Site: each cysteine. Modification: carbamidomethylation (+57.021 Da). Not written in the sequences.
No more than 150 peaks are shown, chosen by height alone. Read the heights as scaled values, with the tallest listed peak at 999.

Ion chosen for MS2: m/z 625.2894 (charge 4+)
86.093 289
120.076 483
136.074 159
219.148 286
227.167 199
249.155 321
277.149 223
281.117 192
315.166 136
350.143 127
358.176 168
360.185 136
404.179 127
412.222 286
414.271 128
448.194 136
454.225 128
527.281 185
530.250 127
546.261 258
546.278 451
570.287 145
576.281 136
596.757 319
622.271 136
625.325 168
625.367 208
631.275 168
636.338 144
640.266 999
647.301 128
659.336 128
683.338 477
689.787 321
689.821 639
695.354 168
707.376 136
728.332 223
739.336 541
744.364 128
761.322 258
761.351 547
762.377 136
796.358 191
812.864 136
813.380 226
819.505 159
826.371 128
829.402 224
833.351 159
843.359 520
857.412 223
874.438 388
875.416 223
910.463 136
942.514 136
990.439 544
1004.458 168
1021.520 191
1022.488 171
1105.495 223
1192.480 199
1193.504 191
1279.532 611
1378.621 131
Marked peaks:
136.07 → immonium Y
249.16 → a2+
277.15 → b2+
315.17 → internal SNL
412.22 → internal PSNL
546.28 → y4+
596.76 → y9++
640.27 → y10++
647.30 → b6+
683.34 → y5+
739.34 → y12++
761.35 → b7+
812.86 → y13++
843.36 → y6+
857.41 → b8-NH3+
874.44 → b8+
990.44 → y7+
1004.46 → b9-NH3+
1192.48 → y9+
1279.53 → y10+
1378.62 → y11+
Candidate: YLADPSNLFVVSSDFCHWGQR (confidence 0.99)
Elemental formula: C113H160N30O33S
Backbone bonds with an ion: 12 of 20
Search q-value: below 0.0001
Protein match: Protein MEMO1 (MEMO1, Q9Y316)
Position in protein: 176-196
Neutral mass: 2497.128 Da
Stretches of unproven order: Y1-L2, A3-S6, S13-D14, W18-R21

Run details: This one is from Homo sapiens. Deep one-shot shotgun proteome profiling of an adult human dermal fibroblast cell line using a two-meter monolithic silica C18 capillary column without prefractionation. Triplicate measurements were merged to build a customised protein database for a project on iPS cells. Digestion enzyme: trypsin. Run on TripleTOF 5600.